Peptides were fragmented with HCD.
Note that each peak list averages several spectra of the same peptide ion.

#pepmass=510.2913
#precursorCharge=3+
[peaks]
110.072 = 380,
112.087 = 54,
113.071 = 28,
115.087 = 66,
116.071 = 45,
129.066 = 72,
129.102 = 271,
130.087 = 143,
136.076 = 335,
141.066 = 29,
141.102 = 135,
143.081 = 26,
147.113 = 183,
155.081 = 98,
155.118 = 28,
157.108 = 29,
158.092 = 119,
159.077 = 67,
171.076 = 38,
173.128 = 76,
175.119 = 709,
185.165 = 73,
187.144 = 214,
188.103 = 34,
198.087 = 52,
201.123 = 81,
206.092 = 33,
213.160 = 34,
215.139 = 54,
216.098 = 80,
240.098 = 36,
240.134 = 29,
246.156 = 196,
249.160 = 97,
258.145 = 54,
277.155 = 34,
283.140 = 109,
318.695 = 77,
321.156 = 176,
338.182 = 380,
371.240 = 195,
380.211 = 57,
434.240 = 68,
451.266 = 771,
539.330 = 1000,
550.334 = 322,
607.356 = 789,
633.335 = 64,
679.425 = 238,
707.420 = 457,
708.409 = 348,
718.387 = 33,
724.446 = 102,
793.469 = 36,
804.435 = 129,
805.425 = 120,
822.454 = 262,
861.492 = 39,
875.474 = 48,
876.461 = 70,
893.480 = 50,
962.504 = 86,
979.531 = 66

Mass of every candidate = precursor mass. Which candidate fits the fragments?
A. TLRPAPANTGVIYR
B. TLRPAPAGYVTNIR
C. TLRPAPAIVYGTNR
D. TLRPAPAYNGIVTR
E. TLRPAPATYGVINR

Select A (TLRPAPANTGVIYR). A count of matched b and y ions gives 14 for A, 8 for B, 8 for C, 8 for D and 8 for E.

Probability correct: 99%
Peak labels:
  112.087 Imm-R-NH3
  136.076 Imm-Y
  141.066 internal TG-H2O
  157.108 y1-H2O
  158.092 y1-NH3
  159.077 internal TG
  175.119 y1
  185.165 internal VI-CO
  187.144 a2
  188.103 internal NT-CO
  198.087 internal NT-H2O
  213.160 internal VI
  215.139 b2
  216.098 internal NT
  240.134 internal APA
  249.160 internal IY-CO
  258.145 internal TGV
  277.155 internal IY
  283.140 internal PAN
  318.695 b6²⁺
  321.156 y2-NH3
  338.182 y2
  371.240 b3
  434.240 y3-NH3
  451.266 y3
  539.330 b5
  550.334 y4
  607.356 y5
  679.425 a7
  707.420 b7
  708.409 y6
  804.435 b8-NH3
  805.425 y7-NH3
  822.454 y7
  875.474 y8-H2O
  876.461 y8-NH3
  893.480 y8
  962.504 b10-NH3
  979.531 b10